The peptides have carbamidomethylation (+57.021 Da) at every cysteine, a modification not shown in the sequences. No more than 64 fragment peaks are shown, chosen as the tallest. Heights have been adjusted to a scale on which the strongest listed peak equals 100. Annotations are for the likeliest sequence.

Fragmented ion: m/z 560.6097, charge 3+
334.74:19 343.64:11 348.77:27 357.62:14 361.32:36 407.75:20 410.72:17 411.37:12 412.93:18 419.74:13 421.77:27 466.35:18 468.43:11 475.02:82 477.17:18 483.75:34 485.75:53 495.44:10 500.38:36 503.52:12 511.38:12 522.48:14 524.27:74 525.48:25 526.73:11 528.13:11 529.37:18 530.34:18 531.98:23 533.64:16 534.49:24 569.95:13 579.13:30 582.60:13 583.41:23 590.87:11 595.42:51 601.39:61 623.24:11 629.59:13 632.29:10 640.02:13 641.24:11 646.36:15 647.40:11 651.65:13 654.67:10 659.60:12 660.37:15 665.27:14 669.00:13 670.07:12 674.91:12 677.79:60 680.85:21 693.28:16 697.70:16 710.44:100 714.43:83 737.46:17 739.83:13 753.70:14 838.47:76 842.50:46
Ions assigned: y2+ +WR 361.32; y3+ +Y 524.27; y4+ +A 595.42; y5+ +D 710.44; y6+ +Q 838.47; y6++ 419.74; y7++ +Q 483.75; y9++ +TL 590.87; b4+ 500.38; b5+ +T 601.39; b6+ +L 714.43; b7+ +Q 842.50; b7++ 421.77; b8++ +Q 485.75; b10++ +DA 579.13; b11++ +Y 660.37; b12++ +W 753.70; b5-H2O+ 583.41
Top candidate: DRDITLQQDAYWR [high]
Modifications: none
Theoretical neutral mass: 1678.8063 Da
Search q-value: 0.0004
Measured neutral mass: 1678.807 Da
Stretches of unproven order: D1-I4

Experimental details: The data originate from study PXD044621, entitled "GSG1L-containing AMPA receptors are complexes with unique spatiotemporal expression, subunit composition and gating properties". Sampled organism(s): Rattus norvegicus. Conditions of this sample: material: brain membranes; extract: affinity purified protein complexes, in-gel tryptic digest. Digest: trypsin. Source instrument: LTQ Orbitrap Elite. Fragment m/z values are accurate only to about 0.5.